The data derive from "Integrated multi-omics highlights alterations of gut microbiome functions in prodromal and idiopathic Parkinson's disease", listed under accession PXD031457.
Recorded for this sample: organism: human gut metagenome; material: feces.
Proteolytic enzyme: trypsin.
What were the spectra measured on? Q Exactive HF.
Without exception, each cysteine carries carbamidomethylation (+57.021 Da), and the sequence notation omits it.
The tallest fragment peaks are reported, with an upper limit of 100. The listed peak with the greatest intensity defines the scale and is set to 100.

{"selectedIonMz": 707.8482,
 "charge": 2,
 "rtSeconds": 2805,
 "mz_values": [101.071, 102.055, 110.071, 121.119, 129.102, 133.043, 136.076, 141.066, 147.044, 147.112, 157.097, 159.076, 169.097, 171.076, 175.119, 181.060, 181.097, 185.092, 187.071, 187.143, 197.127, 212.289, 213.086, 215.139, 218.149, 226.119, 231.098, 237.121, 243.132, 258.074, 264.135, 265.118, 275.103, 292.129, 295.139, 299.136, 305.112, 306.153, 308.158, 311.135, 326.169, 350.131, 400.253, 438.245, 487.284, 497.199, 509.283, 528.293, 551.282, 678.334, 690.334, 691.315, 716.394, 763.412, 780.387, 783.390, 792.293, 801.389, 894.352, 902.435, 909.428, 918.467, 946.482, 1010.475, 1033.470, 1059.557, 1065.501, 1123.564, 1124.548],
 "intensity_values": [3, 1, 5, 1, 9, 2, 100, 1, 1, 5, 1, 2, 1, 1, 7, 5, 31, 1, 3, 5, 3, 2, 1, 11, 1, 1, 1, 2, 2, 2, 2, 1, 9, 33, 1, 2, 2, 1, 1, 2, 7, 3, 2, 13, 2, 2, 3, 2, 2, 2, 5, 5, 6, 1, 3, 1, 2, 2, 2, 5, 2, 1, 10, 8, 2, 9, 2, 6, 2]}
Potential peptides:
- YQLTETQSM[Oxidation]VAK (99%)
Chemical formula: C60H99N15O22S
Theoretical neutral mass: 1413.6810 Da
Precursor mass error: +0.6 ppm
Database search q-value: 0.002
Observed mass: 1413.682 Da
Order not fixed by the main ion series: Y1-Q2, T6-Q7, S8-V10
Explained peaks: 101.07 is imm Q, 102.06 is imm E, 129.10 is y1-H2O+, 136.08 is imm Y, 147.11 is y1+, 187.14 is internal LT-CO, 197.13 is internal LT-H2O, 213.09 is internal TE-H2O, 215.14 is internal LT, 218.15 is y2+, 231.10 is internal TE, 264.14 is a2+, 275.10 is b2-NH3+, 292.13 is b2+, 400.25 is y4-CH4SO+, 487.28 is y5-CH4SO+, 551.28 is y5+, 716.39 is y7-CH4SO+, 780.39 is y7+, 909.43 is y8+, 946.48 is y9-CH4SO+, 1010.48 is y9+, 1059.56 is y10-CH4SO+, 1123.56 is y10+